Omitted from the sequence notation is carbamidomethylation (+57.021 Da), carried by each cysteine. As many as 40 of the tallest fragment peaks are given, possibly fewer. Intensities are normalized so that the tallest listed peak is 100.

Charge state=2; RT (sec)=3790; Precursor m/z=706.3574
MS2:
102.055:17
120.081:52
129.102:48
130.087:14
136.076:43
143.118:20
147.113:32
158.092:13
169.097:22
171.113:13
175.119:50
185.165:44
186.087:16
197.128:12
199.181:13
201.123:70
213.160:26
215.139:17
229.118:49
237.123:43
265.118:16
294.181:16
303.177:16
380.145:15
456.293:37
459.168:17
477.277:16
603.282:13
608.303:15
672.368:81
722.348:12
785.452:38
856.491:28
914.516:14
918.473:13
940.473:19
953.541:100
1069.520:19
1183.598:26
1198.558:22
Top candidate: VEDDPAISEPLAR, 0.99
PTMs: none | Formula: C60H98N16O23 | Error: +0.8 ppm | Explained intensity: 49% | Bond coverage: 7 of 12 | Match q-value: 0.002 | Stretches of unproven order: V1-E2, S8-E9, P10-A12
Annotation: 175.119 = y1 | 456.293 = y4 | 672.368 = y6 | 785.452 = y7 | 856.491 = y8 | 953.541 = y9 | 477.277 = y9^2 | 1183.598 = y11 | 229.118 = b2 | 459.168 = b4 | 158.092 = y1-NH3 | 201.123 = a2 | 169.097 = int. PA | 102.055 = Imm-E

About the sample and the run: The protease used was trypsin. Spectra were acquired by HCD fragmentation; the instrument was Q Exactive Plus.